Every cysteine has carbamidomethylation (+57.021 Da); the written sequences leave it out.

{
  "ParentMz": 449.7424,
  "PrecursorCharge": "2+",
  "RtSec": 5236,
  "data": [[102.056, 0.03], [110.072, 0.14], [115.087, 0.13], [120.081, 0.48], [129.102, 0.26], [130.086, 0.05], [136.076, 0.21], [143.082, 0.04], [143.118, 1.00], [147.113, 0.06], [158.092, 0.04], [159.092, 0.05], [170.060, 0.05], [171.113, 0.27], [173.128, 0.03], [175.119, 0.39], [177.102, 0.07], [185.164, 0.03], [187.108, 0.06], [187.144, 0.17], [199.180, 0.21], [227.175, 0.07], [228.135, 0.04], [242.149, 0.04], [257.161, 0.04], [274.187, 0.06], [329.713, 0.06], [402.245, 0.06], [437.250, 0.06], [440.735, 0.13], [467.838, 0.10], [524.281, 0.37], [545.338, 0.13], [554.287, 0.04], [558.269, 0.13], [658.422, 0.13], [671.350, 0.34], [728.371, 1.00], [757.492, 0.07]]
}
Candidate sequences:
1) GLGFSYVR - high
Mods: none | Calculated monoisotopic mass: 897.4709 Da | Error: -0.7 ppm | Backbone bonds with an ion: 6 of 7 | Measured neutral mass: 897.470 Da | Order not shown by the fragments: G1-L2
Ion assignments: immonium F = 120.081, immonium Y = 136.076, a2 = 143.118, y1-NH3 = 158.092, b2 = 171.113, y1 = 175.119, b3 = 228.135, y2-NH3 = 257.161, y2 = 274.187, y3 = 437.250, parent-H2O(2+) = 440.735, y4 = 524.281, y5 = 671.350, y6 = 728.371

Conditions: Digestion was done with trypsin. Spectrometer: Q Exactive.